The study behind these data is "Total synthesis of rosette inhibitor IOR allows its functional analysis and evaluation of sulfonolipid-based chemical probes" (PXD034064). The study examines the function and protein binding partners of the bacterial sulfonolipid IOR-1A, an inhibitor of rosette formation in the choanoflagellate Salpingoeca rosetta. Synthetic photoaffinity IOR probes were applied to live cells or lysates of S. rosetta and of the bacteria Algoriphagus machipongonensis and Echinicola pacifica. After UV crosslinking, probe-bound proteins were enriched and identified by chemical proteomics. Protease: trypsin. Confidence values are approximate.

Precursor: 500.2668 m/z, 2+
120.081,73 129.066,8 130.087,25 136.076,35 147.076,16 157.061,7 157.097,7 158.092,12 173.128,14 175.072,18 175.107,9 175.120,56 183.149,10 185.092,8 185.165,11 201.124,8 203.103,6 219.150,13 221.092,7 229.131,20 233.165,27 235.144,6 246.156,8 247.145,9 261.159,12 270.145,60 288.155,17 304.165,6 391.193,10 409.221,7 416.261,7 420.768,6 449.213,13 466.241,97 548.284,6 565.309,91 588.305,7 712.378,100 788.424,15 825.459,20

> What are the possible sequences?
SSLFVGYAR
Conf.: firm, 99%

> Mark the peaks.
immonium F 120.081, immonium Y 136.076, a2 147.076, b2-H2O 157.061, int VG 157.097, y1-NH3 158.092, int SL-CO 173.128, b2 175.072, y1 175.120, int SL 201.124, int FV-CO 219.150, int GY 221.092, y2-NH3 229.131, int LF-CO 233.165, y2 246.156, int FV 247.145, int LF 261.159, b3-H2O 270.145, b3 288.155, int FVG 304.165, y3 409.221, y4-NH3 449.213, y4 466.241, y5-NH3 548.284, y5 565.309, y6 712.378, y7 825.459

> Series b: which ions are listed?
b2 and b3.

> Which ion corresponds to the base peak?
Ion: y6. m/z: 712.378. Corresponds to the last 6 residues (FVGYAR), charge 1+.

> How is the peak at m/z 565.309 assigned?
The ion observed at m/z 565.309 is y5. It represents the last 5 residues (VGYAR), charge 1+.